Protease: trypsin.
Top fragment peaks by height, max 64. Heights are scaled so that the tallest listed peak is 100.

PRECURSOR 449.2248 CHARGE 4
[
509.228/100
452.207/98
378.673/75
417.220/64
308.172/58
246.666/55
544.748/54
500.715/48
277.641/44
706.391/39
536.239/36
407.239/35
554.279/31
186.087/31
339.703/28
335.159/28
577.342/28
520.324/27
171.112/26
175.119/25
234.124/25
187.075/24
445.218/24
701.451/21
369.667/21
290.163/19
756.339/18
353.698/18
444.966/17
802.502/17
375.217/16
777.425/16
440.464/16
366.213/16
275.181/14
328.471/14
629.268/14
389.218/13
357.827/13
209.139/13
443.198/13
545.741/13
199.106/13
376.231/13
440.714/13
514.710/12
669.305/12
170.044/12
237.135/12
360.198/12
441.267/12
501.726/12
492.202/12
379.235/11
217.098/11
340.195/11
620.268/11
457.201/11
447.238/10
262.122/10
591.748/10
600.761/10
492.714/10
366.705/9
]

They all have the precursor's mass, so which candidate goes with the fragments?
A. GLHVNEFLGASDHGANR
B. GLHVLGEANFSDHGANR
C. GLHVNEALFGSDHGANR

Answer B: GLHVLGEANFSDHGANR.

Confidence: 0.99
Identified fragments: 175.119 y1, 360.198 y3, 417.220 y4, 554.279 y5, 277.641 y5^2, 669.305 y6, 335.159 y6^2, 756.339 y7, 378.673 y7^2, 452.207 y8^2, 509.228 y9^2, 544.748 y10^2, 171.112 b2, 308.172 b3, 407.239 b4, 520.324 b5, 577.342 b6, 706.391 b7, 353.698 b7^2, 777.425 b8, 389.218 b8^2, 369.667 y7-18^2, 443.198 y8-18^2, 500.715 y9-17^2, 536.239 y10-17^2, 600.761 y11-17^2, 629.268 y12-17^2, 290.163 b3-18, 444.966 parent-17^4, 186.087 internal AN, 209.139 internal HV-28, 237.135 internal HV, 445.218 parent-17^4 M+1